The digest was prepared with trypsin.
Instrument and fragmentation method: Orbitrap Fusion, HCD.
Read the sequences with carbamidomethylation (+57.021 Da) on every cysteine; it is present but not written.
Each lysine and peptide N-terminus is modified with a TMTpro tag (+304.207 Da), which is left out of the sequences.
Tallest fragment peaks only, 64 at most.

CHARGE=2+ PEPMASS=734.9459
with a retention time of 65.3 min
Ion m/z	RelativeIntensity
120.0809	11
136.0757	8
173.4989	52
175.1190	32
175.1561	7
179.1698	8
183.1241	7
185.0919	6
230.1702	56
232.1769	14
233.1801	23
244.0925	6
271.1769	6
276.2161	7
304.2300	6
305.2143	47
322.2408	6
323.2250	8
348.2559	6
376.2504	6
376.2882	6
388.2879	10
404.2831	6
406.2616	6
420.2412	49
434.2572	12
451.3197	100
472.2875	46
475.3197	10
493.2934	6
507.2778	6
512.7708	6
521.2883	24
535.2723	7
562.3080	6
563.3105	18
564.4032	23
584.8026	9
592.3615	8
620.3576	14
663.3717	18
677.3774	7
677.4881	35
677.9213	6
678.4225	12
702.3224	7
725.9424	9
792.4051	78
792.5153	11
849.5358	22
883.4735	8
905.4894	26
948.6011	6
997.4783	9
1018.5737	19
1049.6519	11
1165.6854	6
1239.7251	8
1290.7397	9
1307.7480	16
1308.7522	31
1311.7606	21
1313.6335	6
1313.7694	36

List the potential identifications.
1. DTVGDLLK (99%)

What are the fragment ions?
451.3197 -> y(1)+ +K, 564.4032 -> y(2)+ +L, 677.4881 -> y(3)+ +L, 792.5153 -> y(4)+ +D, 849.5358 -> y(5)+ +G, 948.6011 -> y(6)+ +V, 1049.6519 -> y(7)+ +T, 420.2412 -> b(1)+ +D, 521.2883 -> b(2)+ +T, 620.3576 -> b(3)+ +V, 677.3774 -> b(4)+ +G, 792.4051 -> b(5)+ +D, 905.4894 -> b(6)+ +L, 1018.5737 -> b(7)+ +L, 493.2934 -> a(2)+, 592.3615 -> a(3)+, 725.9424 -> prec-H2O++, 305.2143 -> cleaved tag

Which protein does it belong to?
Ribonuclease L (2',5'-oligoisoadenylate synthetase-dependent) (Rnasel, A6ICV9), residues 659 to 666.

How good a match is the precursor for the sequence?
Theoretical m/z 734.9470; mass error -1.5 ppm.